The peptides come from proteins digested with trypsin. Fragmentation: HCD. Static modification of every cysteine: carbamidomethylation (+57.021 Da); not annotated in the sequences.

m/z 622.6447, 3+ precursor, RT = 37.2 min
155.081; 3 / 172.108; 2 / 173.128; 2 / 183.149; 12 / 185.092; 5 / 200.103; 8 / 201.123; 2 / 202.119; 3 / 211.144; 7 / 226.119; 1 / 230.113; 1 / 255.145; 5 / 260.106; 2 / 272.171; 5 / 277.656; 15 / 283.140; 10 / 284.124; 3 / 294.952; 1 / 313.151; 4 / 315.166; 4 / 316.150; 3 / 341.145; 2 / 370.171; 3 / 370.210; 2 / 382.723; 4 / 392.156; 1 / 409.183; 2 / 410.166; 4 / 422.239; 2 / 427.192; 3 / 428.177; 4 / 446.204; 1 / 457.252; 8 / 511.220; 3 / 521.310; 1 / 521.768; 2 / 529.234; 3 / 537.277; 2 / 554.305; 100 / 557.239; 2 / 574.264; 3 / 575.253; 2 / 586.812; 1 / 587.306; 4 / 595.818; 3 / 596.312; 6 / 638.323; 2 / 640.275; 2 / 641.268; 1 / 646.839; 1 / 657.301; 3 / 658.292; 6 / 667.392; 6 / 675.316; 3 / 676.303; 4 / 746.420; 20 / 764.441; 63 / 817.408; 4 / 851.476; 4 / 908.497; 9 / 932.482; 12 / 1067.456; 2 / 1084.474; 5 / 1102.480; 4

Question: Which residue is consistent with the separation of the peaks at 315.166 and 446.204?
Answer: The step is 131.038; methionine (M) has residue mass 131.040 and matches it.

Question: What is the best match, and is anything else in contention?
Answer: LSNMQTPGQ(deam)GSPLPGQPR
Probability: 0.95
Not ruled out: none

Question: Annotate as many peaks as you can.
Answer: 272.171 [y(2)+], 457.252 [y(4)+], 554.305 [y(5)+], 277.656 [y(5)++], 667.392 [y(6)+], 764.441 [y(7)+], 382.723 [y(7)++], 851.476 [y(8)+], 908.497 [y(9)+], 596.312 [y(12)++], 646.839 [y(13)++], 201.123 [b(2)+], 315.166 [b(3)+], 446.204 [b(4)+], 574.264 [b(5)+], 675.316 [b(6)+], 1102.480 [b(11)+], 255.145 [y(2)-NH3+], 537.277 [y(5)-NH3+], 587.306 [y(12)-H2O++], 638.323 [y(13)-NH3++], 557.239 [b(5)-NH3+], 657.301 [b(6)-H2O+], 658.292 [b(6)-NH3+], 1084.474 [b(11)-H2O+], 173.128 [a(2)+], 155.081 [PG internal], 183.149 [PL-CO internal], 185.092 [SP internal], 202.119 [QT-CO internal], 211.144 [PL internal], 226.119 [QP internal], 230.113 [QT internal], 260.106 [MQ internal], 283.140 [PGQ internal], 284.124 [PGQ(deam) internal], 341.145 [PGQ(deam)G internal], 428.177 [PGQ(deam)GS internal]